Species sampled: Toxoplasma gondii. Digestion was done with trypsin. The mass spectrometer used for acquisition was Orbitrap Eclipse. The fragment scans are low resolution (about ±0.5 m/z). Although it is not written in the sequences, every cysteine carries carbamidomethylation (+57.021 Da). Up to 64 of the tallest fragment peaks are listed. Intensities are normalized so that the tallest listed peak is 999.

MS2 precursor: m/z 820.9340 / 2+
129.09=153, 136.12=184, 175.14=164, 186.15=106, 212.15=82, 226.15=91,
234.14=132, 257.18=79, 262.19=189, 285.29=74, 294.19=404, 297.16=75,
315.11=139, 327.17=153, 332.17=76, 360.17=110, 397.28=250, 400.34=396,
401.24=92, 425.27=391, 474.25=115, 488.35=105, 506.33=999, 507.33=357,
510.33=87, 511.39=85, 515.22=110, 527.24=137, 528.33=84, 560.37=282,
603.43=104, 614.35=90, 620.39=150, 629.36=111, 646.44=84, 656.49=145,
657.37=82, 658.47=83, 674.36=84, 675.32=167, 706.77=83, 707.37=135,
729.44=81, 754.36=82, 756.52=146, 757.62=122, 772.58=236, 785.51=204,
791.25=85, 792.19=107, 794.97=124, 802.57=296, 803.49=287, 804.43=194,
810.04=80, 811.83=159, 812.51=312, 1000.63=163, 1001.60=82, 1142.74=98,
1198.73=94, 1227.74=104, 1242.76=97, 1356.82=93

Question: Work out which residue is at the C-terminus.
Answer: Arginine (R).

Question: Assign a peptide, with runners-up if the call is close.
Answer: GGAVENLEVKEDPKR
Certainty: confident
Other candidates: none in contention

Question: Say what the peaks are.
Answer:
mz,ion
175.14,y1 +R
400.34,y3 +PK
515.22,y4 +D
772.58,y6 +KE
1000.63,y8 +EV
1227.74,y10 +NL
614.35,y10^2
1356.82,y11 +E
186.15,b3 +GGA
510.33,b6-18
257.18,a4
811.83,precursor-18^2
401.24,y3 M+1
1001.60,y8 M+1

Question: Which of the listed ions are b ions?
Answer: b3.